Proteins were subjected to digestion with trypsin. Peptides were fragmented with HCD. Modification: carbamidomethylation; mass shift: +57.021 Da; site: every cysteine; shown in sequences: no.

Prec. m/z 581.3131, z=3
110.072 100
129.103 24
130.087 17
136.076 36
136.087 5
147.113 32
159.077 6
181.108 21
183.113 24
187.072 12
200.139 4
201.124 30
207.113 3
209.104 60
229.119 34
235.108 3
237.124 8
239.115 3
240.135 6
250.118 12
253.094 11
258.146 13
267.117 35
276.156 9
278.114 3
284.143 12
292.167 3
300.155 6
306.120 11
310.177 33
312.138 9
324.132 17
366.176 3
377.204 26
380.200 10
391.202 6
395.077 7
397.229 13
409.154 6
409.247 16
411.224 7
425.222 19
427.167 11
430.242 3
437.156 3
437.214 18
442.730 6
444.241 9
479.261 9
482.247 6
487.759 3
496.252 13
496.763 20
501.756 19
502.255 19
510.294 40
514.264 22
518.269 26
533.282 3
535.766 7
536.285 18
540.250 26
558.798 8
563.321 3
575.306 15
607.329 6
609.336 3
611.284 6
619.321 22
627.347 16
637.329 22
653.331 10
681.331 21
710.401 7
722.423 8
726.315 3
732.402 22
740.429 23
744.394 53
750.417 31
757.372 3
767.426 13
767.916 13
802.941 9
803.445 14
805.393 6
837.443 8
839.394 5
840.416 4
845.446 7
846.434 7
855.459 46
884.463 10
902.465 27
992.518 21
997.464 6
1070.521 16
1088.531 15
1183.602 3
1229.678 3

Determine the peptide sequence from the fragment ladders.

The precursor appears at m/z 581.3131 with charge 3+; its neutral mass is 1740.917 Da.

Stepping through the y ions from the C-terminus, beginning from water plus a proton (19.018):
y1 147.113: +128.095 = K
y2 276.156: +129.043 = E
y3 377.204: +101.048 = T
y4 514.264: +137.060 = H
y5 627.347: +113.083 = L/I
y6 740.429: +113.082 = L/I
y7 855.459: +115.030 = D
y8 992.518: +137.059 = H
Going from the last y ion to the whole peptide (MH+): 749.41 = a gap, left open

Here is the b series, read from the N-terminus and starting from a proton (1.007):
b2 209.104: +208.097 = perhaps A + H (order unknown)
b3 324.132: +115.028 = a gap consistent with D
b4 437.214: +113.082 = L/I
b5 536.285: +99.071 = V
b6 637.329: +101.044 = T
b7 750.417: +113.088 = L/I

Together the steps give [208.097][115.028]LVTLHDLLHTEK, with each open stretch written as its mass. L is written for L/I.

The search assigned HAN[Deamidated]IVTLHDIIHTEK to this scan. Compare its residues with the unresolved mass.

HA accounts for the 208.097 gap (calc. 208.096).
N[Deamidated] accounts for the 115.028 gap (calc. 115.027).
Whole peptide: calculated 1740.916 Da, measured 1740.917.

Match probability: 99%
Assignments: 110.072 (immonium H) | 129.103 (y1-H2O) | 130.087 (y1-NH3) | 147.113 (y1) | 159.077 (internal AN[Deamidated]-CO) | 181.108 (a2) | 183.113 (internal VT-H2O) | 187.072 (internal AN[Deamidated]) | 201.124 (internal VT) | 209.104 (b2) | 229.119 (internal N[Deamidated]I) | 239.115 (internal HT) | 253.094 (internal HD) | 258.146 (y2-H2O) | 276.156 (y2) | 300.155 (internal AN[Deamidated]I) | 306.120 (b3-H2O) | 324.132 (b3) | 366.176 (internal LHD) | 377.204 (y3) | 437.214 (b4) | 444.241 (b8^2) | 479.261 (internal LHDI) | 487.759 (y8-H2O^2) | 496.252 (y4-H2O) | 496.763 (y8^2) | 501.756 (b9^2) | 502.255 (b9^2 13C) | 514.264 (y4) | 518.269 (b5-H2O) | 536.285 (b5) | 575.306 (prec-H2O^3) | 609.336 (y5-H2O) | 619.321 (b6-H2O) | 627.347 (y5) | 637.329 (b6) | 722.423 (y6-H2O) | 732.402 (b7-H2O) | 740.429 (y6) | 750.417 (b7) | 767.426 (y13^2) | 802.941 (y14^2) | 803.445 (y14^2 13C) | 837.443 (y7-H2O) | 855.459 (y7) | 992.518 (y8)